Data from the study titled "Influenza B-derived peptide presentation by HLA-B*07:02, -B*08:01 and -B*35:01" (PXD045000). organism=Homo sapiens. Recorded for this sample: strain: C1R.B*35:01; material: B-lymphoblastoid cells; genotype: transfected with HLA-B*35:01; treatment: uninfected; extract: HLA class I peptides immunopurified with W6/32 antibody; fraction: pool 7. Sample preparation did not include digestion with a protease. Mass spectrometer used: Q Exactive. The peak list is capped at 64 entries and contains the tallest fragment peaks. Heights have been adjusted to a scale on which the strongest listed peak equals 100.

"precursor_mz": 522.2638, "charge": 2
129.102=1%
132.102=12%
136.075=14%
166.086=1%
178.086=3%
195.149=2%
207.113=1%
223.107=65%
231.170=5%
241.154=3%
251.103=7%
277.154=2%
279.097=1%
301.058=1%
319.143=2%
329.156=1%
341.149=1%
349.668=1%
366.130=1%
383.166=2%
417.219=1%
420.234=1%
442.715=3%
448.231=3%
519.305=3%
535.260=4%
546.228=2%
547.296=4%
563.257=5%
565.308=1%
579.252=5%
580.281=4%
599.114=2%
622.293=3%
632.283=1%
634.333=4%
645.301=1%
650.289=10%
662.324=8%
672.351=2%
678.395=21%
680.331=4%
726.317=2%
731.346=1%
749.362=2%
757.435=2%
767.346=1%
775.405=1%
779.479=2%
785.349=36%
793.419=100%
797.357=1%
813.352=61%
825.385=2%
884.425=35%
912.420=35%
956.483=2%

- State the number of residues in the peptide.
  Residue count: 9.

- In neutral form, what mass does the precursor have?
  The value is 1042.513 Da, the product of (m/z − 1.00728) and 2.

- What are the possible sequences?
  SYDGRAYVI, confident

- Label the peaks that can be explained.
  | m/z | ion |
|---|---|
| 132.10 | y1 |
| 136.08 | imm(Y) |
| 223.11 | a2 |
| 231.17 | y2 |
| 251.10 | b2 |
| 279.10 | internal YD |
| 329.16 | internal DGR |
| 366.13 | b3 |
| 448.23 | internal GRAY |
| 579.25 | b5 |
| 622.29 | a6 |
| 632.28 | b6-H2O |
| 650.29 | b6 |
| 678.40 | y6 |
| 775.41 | y7-H2O |
| 793.42 | y7 |
| 813.35 | b7 |
| 884.43 | a8 |
| 912.42 | b8 |
| 956.48 | y8 |

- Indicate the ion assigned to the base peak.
  At m/z 793.419: y7, corresponding to the last 7 residues (DGRAYVI), charge 1+.

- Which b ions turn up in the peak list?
  b2, b3, b5, b6, b7 and b8.

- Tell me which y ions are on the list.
  y1, y2, y6, y7 and y8.

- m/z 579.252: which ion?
  m/z 579.252 is assigned as b5, that is, the first 5 residues (SYDGR), charge 1+.